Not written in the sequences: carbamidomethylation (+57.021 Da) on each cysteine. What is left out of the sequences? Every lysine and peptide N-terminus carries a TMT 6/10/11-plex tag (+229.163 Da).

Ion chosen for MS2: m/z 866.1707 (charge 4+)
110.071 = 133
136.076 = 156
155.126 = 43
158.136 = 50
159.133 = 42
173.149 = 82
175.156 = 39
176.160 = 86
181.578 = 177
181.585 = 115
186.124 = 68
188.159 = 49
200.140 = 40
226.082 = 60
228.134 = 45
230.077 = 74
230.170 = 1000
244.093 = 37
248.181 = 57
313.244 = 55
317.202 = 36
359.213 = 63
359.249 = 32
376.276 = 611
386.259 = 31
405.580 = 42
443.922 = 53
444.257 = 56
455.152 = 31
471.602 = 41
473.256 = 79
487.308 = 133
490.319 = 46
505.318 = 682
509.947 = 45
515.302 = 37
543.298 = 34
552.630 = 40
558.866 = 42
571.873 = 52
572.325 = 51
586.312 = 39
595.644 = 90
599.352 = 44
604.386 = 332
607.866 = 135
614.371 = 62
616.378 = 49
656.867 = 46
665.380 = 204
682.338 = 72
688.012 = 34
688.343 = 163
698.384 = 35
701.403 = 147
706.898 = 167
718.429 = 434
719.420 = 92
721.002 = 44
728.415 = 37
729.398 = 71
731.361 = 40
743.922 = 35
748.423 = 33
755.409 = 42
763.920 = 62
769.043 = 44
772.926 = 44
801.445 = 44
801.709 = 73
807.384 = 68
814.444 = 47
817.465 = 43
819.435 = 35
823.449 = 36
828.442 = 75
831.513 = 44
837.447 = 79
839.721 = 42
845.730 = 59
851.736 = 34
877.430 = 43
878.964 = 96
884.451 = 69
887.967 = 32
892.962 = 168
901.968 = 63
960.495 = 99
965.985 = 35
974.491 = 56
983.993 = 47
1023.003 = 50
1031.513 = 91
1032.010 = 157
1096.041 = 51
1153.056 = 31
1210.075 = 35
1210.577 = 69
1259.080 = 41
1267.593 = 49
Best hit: ENIKRDDT[+79.9663]NEEYNQNDNINVEK 90%
Mods: phosphorylation on T8 | Chemical formula: C133[13C]12H233N37[15N]3O55P | Share of listed intensity explained: 60% | Cleavages seen: 11 of 21 | From protein: Ubiquitin-conjugating enzyme E2, putative (PF3D7_1243700, Q8I4Z3) | Position in protein: 430-451 | Species: Plasmodium falciparum | Observed mass: 3460.654 Da | Residues whose order the peaks leave open: I3-D6, T8-E10, E11-D16
Fragment annotation: 376.276: y1, 505.318: y2, 604.386: y3, 718.429: y4, 831.513: y5, 359.213: b1, 473.256: b2, 607.866: b6++, 405.580: b6+++, 665.380: b7++, 443.922: b7+++, 877.430: b10++, 839.721: b16+++, 359.249: y1-NH3, 487.308: y2-H2O, 701.403: y4-NH3, 599.352: b6-NH3++, 656.867: b7-NH3++, 706.898: b8-H3PO4++, 763.920: b9-H3PO4++, 828.442: b10-H3PO4++, 892.962: b11-H3PO4++, 974.491: b12-H3PO4++, 1031.513: b13-H3PO4++, 1210.075: b16-H3PO4++, 200.140: int NI-CO, 226.082: int NE-H2O, 228.134: int NI, 230.077: int ND, 244.093: int NE, 136.076: imm Y, 230.170: whole tag, 444.257: b7+++ M+1, 1032.010: b13-H3PO4++ M+1, 1210.577: b16-H3PO4++ M+1

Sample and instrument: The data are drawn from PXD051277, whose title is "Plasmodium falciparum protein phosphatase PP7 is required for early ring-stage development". Sample organism: Plasmodium falciparum 3D7. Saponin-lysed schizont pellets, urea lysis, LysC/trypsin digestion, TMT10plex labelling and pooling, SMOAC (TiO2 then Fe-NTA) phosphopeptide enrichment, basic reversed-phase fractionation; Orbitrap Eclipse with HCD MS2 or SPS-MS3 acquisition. The sample: strain: 3D7 DiCre PP7-HA:loxP; material: schizonts (saponin-lysed parasite pellet); medium: RPMI 1640 with Albumax II in human erythrocytes; extract: SMOAC phosphopeptide enrichment, basic reversed-phase fractionation; tmt channels: vehicle (DMSO) vs rapamycin-induced PP7 disruption, 5 each; fraction: fraction 4. Protein digestion was performed with trypsin. Instrument: Orbitrap Eclipse (fragmentation by HCD).